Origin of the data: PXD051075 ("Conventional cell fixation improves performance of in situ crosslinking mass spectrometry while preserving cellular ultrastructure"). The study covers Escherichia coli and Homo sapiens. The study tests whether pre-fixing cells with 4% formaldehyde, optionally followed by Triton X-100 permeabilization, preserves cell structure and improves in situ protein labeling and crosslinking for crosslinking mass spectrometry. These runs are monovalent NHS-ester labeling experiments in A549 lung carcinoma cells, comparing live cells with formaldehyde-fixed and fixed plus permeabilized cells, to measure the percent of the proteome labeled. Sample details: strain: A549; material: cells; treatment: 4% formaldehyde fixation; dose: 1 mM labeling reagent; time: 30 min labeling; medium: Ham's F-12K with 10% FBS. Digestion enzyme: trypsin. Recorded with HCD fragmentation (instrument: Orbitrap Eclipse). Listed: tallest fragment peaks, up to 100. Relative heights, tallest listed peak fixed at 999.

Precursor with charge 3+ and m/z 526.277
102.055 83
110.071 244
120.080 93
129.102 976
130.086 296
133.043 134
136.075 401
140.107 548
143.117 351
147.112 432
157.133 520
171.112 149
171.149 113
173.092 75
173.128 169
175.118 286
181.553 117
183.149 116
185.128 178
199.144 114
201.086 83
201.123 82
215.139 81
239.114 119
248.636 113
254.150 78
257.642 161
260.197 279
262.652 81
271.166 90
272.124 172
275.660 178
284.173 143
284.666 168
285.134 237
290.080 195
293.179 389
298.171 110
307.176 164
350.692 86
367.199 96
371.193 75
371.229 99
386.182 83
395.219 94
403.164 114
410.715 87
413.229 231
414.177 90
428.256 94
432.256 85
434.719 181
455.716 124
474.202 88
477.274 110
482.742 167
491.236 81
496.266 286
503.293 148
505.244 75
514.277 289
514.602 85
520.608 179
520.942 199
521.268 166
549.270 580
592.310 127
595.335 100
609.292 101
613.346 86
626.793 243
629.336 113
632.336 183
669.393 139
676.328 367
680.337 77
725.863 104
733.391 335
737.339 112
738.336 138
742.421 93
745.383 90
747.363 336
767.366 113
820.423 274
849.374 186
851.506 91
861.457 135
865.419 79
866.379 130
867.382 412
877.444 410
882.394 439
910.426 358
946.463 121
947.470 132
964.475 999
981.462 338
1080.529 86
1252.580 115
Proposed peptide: KFHTVSGSK(+56.03)C(+57.02)EIK (90%)
PTMs: propionylation on K9 and carbamidomethylation on C10; Source protein: Heterogeneous nuclear ribonucleoprotein A/B (HNRNPAB, Q99729); Residues: 215-227; Taxon: Homo sapiens; Residues the ladder does not order: K1-H3, C10-E11
Fragment assignments: immonium E = 102.055 | immonium H = 110.071 | immonium F = 120.080 | y(1)-H2O = 129.102 | y(1)-NH3 = 130.086 | immonium C(cam) = 133.043 | y(1) = 147.112 | b(4)-H2O(2+) = 248.636 | b(4)(2+) = 257.642 | y(2) = 260.197 | b(5)-H2O(2+) = 298.171 | b(5)(2+) = 307.176 | b(6)(2+) = 350.692 | y(5)(2+) = 367.199 | y(3)-H2O = 371.229 | internal FHT = 386.182 | b(3)-H2O = 395.219 | internal C(+57.02)EI = 403.164 | y(6)(2+) = 410.715 | b(3) = 413.229 | internal K(+56.03)C(+57.02)E = 474.202 | y(8)(2+) = 482.742 | b(4)-H2O = 496.266 | b(4) = 514.277 | y(4) = 549.270 | b(5)-H2O = 595.335 | b(5) = 613.346 | y(5) = 733.391 | y(6) = 820.423 | y(7) = 877.444 | y(8)-H2O = 946.463 | y(8)-H2O isotope = 947.470 | y(8) = 964.475